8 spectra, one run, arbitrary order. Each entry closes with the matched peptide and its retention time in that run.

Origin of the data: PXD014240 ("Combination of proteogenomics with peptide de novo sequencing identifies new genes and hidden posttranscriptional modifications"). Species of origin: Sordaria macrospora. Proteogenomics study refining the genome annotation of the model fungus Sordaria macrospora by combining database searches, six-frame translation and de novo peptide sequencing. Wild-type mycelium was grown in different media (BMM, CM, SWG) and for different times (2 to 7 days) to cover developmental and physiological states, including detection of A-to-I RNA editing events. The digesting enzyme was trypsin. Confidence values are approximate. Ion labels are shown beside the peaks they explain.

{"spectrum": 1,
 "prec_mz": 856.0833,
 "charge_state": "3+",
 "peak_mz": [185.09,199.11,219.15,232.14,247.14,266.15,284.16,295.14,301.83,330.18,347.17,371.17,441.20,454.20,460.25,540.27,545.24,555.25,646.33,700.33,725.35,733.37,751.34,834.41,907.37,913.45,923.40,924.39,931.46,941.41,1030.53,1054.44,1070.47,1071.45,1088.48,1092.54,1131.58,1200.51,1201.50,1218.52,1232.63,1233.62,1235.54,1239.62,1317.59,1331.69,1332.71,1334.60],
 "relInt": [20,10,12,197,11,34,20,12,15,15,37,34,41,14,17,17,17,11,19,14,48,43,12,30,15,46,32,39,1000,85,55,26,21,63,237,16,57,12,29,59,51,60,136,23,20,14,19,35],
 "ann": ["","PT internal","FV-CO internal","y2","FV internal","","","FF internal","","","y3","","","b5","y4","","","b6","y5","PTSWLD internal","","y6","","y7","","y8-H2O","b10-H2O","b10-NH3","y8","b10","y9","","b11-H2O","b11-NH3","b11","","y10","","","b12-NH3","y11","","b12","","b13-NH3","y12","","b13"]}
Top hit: NAGPNTNGSQFFVTTVPTSWLDGR - confident
Eluted at 85.8 min

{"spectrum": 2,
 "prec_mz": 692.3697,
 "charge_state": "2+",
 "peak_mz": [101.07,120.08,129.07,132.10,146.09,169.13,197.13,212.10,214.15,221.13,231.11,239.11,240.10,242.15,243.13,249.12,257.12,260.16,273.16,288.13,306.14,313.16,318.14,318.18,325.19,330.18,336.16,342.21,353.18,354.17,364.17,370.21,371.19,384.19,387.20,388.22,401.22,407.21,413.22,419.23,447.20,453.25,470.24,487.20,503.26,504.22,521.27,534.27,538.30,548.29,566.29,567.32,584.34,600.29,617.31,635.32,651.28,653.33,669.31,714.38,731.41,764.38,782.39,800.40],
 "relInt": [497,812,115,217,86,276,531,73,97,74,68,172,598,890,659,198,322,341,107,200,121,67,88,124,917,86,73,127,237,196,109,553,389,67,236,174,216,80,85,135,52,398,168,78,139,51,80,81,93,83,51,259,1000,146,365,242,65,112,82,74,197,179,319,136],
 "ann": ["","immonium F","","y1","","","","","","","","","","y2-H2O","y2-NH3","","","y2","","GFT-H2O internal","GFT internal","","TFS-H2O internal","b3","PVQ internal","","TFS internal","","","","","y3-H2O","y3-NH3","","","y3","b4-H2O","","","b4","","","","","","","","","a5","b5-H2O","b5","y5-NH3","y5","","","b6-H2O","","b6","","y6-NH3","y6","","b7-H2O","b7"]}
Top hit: LGFTFSFPVQQL - confident
Eluted at 109.7 min

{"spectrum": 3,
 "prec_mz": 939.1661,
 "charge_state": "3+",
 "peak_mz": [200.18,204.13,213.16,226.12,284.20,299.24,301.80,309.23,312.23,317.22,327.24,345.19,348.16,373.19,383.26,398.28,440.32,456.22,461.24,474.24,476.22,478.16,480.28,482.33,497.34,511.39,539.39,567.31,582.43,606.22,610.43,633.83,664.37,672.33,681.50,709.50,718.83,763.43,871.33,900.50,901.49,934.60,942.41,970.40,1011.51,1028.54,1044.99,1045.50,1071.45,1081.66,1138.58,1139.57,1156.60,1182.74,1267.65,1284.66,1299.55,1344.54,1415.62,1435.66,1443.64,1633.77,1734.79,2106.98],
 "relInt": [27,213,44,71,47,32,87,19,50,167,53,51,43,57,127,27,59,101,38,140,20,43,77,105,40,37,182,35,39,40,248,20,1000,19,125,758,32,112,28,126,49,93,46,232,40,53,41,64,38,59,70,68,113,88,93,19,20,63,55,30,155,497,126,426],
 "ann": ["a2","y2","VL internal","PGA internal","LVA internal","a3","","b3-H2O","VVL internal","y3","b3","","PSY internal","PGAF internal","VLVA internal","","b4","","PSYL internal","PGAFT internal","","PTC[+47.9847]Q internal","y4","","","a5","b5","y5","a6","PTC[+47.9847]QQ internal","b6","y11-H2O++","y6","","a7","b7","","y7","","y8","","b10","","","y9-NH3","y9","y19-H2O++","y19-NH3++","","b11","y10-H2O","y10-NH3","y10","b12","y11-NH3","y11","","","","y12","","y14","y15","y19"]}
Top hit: KVVLVAVPGAFTPTC[+47.9847]QQQHVPSYLGK - probable
Eluted at 67.6 min

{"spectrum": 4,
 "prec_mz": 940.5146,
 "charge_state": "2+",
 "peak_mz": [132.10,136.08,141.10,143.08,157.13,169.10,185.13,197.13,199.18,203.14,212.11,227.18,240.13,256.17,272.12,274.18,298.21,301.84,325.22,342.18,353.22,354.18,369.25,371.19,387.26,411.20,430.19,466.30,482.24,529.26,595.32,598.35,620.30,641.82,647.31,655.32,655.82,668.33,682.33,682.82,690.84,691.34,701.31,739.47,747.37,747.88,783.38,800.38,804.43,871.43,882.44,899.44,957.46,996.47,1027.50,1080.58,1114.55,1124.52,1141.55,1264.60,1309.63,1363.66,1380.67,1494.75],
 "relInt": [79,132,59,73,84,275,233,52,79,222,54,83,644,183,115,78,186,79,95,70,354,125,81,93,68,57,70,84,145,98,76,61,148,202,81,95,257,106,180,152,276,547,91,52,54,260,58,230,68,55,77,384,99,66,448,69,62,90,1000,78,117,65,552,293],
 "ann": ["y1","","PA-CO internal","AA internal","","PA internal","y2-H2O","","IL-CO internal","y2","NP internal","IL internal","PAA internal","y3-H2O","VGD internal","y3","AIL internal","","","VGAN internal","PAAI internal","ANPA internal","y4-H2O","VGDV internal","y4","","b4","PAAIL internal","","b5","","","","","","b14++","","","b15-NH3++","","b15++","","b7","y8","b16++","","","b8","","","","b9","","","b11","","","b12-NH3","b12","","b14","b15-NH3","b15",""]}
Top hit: DGEKVGDVVGANPAAILAAL - confident
Eluted at 104.8 min

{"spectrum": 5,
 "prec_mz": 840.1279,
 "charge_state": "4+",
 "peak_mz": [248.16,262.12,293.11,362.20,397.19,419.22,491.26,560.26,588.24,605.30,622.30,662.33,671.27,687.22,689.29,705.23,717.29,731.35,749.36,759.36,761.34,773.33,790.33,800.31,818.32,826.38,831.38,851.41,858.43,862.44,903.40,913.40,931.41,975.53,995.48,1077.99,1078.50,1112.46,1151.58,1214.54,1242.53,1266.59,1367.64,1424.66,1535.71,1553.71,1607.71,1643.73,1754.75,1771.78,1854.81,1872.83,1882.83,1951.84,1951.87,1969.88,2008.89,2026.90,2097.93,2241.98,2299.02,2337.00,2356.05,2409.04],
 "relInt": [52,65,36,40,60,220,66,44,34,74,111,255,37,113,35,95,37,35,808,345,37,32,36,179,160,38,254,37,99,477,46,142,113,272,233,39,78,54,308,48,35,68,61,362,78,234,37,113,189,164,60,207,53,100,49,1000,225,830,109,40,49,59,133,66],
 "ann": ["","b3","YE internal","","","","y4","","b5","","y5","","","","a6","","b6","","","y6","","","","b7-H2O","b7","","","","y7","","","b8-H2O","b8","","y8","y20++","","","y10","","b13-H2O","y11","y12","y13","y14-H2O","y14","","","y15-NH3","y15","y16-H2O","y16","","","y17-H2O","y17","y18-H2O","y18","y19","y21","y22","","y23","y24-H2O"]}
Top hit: GFGYYETIAGGSGAGPTW[+31.9898]EGTDGVHVHMTNTR - probable
Eluted at 56.1 min

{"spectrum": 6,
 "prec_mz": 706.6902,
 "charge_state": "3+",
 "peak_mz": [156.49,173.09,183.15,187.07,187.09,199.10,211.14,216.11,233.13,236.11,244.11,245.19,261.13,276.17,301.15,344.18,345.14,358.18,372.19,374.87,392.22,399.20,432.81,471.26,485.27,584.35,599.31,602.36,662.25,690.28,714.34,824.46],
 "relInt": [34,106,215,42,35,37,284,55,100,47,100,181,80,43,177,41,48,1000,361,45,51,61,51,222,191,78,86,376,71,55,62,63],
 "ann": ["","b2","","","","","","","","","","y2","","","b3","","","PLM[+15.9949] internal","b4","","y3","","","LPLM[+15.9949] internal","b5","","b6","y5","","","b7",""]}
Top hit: TAQAINDFNNGEQLPLM[+15.9949]IL - confident
Eluted at 99.3 min

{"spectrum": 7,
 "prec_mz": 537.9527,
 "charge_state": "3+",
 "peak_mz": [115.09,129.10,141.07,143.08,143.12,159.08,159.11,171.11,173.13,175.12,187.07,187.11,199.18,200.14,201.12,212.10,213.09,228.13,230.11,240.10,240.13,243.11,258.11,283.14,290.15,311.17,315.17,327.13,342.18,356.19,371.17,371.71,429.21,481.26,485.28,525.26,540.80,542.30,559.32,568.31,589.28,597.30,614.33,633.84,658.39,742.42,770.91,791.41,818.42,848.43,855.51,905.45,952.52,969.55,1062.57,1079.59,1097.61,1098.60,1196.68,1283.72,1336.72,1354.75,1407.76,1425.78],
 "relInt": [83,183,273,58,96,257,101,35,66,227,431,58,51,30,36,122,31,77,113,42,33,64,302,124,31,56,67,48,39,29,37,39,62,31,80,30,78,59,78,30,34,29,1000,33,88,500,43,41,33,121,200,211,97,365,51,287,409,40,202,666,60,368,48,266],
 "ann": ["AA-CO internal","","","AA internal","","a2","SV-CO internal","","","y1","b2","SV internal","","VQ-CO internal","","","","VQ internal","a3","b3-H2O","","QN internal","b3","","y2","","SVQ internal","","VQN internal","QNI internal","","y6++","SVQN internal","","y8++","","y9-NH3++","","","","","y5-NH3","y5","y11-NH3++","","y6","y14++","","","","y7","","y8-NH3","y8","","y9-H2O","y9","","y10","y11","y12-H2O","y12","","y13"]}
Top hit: AN[+0.9840]AASVQNIKPQVDR - confident
Eluted at 24.2 min

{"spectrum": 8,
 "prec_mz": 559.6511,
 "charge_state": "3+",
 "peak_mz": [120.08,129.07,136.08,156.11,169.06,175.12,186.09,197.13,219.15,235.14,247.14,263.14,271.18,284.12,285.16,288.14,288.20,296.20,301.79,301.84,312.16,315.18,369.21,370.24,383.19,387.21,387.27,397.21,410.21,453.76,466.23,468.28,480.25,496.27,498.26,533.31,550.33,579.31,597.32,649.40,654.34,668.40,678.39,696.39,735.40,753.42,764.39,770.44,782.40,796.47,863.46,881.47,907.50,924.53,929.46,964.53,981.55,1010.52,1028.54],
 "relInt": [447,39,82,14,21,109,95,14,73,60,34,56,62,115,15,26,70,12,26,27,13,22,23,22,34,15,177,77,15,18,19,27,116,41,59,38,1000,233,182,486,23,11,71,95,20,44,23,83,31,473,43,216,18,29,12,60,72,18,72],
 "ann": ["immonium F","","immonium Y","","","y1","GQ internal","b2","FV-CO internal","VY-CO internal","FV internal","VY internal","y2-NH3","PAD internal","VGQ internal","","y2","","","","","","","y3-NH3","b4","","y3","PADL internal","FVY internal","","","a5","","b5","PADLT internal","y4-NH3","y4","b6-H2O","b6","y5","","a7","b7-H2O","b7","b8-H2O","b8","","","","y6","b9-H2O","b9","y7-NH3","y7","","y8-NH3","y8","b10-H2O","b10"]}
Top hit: VPADLTVGQFVYVIR - confident
Eluted at 83.1 min